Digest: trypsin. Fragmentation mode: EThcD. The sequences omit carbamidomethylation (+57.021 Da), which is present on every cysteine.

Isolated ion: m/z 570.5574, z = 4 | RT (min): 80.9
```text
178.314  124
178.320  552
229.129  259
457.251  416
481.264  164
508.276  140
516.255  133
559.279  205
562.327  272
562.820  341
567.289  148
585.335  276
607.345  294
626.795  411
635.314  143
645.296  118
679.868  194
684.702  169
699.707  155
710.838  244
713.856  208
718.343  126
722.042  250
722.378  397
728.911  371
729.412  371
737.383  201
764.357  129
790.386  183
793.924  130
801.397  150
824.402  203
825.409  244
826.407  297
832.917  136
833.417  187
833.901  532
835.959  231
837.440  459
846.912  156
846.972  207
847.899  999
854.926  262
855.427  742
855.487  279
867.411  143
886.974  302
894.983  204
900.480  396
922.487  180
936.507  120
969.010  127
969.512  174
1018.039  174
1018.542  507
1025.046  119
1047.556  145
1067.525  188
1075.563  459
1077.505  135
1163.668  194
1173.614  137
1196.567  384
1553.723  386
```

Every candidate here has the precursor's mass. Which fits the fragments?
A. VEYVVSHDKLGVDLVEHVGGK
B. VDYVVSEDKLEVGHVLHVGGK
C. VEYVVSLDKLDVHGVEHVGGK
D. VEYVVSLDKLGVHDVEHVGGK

D fits best. Matches among the b, y, c and z ions: 15 for A, 7 for B, 21 for C and 23 for D.

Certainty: 99%
Peak labels: 1018.54 c18²⁺, 837.44 z16²⁺, 1075.56 c20²⁺, 722.38 z20³⁺ 13C, 900.48 c16²⁺, 728.91 c13²⁺, 729.41 c13²⁺ 13C, 886.97 z17²⁺, 607.35 c5, 722.04 z20³⁺, 825.41 z8+H, 835.96 c15²⁺, 559.28 z11²⁺, 894.98 y17²⁺, 824.40 z8, 737.38 z14²⁺, 679.87 z13²⁺, 1163.67 c10, 922.49 c8, 1018.04 z19²⁺, 969.51 c17²⁺ 13C, 481.26 z5, 567.29 y11²⁺, 508.28 c4, 793.92 z15²⁺, 969.01 c17²⁺, 936.51 z18²⁺